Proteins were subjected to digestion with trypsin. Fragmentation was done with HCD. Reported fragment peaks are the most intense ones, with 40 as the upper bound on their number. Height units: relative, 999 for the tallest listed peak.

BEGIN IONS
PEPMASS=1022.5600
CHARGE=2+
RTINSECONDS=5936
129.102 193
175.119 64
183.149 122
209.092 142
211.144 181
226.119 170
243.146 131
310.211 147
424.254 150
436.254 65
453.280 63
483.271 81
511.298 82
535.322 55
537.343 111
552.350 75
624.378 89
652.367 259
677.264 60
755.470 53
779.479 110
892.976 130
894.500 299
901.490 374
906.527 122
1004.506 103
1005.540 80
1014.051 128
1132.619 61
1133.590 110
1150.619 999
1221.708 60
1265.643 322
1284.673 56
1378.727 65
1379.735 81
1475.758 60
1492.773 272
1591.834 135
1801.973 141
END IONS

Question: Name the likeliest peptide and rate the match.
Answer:
1. NKPIVNIDPQTAELNHLK - 0.99

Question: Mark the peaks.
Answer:
* 129.10 = y1-18
* 183.15 = int PI-28
* 211.14 = int PI
* 226.12 = b2-17
* 243.15 = b2
* 310.21 = int PIV
* 424.25 = int PIVN
* 436.25 = b4-17
* 453.28 = b4
* 511.30 = y4
* 535.32 = b5-17
* 552.35 = b5
* 624.38 = y5
* 652.37 = int PIVNID
* 779.48 = b7
* 892.98 = b16^2+
* 894.50 = b8
* 901.49 = y16^2+
* 1014.05 = precursor-17^2+
* 1132.62 = y10-18
* 1133.59 = y10-17
* 1150.62 = y10
* 1265.64 = y11
* 1378.73 = y12
* 1379.74 = y12 isotope
* 1475.76 = y13-17
* 1492.77 = y13
* 1591.83 = y14
* 1801.97 = y16

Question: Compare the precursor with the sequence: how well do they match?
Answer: The theoretical value, m/z 1022.5629, yields a relative error of -2.9 ppm.

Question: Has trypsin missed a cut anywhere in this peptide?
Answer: None.